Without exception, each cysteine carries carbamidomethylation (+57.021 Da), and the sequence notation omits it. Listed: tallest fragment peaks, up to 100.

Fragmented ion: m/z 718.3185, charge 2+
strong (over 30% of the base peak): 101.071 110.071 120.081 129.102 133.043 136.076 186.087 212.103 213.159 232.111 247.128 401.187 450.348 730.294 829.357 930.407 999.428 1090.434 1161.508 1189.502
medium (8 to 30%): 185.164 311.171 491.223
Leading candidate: SCRPNDVTCVLD (90%)
Formula: C56H94N18O22S2
Monoisotopic mass: 1434.6231 Da
Backbone bonds with an ion: 5 of 11
Protein: Fibulin-1 (FBLN1, A0A3Q2GXX5)
Protein's organism: Equus caballus
Peptide ends: one end was not made by the enzyme
Order taken from the database: S1-D6, L11-D12
Assigned peaks: 730.294 -> b6 | 133.043 -> imm(C(cam)) | 247.128 -> y2 | 1090.434 -> b9 | 1161.508 -> a10 | 1189.502 -> b10 | 829.357 -> b7 | 930.407 -> b8

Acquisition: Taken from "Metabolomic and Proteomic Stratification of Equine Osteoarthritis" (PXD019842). The sample is from Equus caballus. Enzyme used for proteolysis: trypsin. Recorded on Q Exactive.